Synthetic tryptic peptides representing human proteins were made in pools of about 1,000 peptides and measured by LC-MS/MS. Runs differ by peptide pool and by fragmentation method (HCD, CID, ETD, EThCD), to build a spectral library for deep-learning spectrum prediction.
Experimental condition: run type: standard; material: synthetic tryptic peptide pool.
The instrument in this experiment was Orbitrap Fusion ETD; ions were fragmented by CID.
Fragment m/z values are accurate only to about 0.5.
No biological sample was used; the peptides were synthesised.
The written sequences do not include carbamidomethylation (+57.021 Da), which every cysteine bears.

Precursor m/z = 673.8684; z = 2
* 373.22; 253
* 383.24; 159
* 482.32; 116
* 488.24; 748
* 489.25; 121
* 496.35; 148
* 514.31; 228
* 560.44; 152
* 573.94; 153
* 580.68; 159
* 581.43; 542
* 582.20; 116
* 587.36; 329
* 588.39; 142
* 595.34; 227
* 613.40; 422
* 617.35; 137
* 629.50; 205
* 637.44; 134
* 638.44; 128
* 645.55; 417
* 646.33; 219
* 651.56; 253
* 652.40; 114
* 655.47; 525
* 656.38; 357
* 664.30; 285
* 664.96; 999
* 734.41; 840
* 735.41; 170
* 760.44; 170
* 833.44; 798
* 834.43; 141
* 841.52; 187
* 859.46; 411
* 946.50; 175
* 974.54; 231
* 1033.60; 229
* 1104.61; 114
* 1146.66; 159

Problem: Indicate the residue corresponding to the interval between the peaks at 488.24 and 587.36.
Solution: The two peaks differ by 99.12; this matches valine (V), residue mass 99.07.

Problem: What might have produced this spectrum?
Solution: AELSLVFVDKPE (high, 99%)

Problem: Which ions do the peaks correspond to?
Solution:
- y3, 373.22
- y4, 488.24
- y5, 587.36
- y6, 734.41
- y7, 833.44
- y8, 946.50
- y9, 1033.60
- y10, 1146.66
- y10 2+, 573.94
- b5, 514.31
- b6, 613.40
- b7, 760.44
- b8, 859.46
- b9, 974.54
- y11-H2O 2+, 629.50
- b4-H2O, 383.24
- b5-H2O, 496.35
- b6-H2O, 595.34
- b8-H2O, 841.52
- p-H2O 2+, 664.96
- y4 13C, 489.25
- y5 13C, 588.39
- y6 13C, 735.41
- y7 13C, 834.43

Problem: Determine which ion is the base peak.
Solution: The ion observed at m/z 664.96 is p-H2O 2+. It represents the whole peptide after loss of water.

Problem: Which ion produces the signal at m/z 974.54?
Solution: m/z 974.54 is identified as b9, representing the first 9 residues (AELSLVFVD), charge 1+.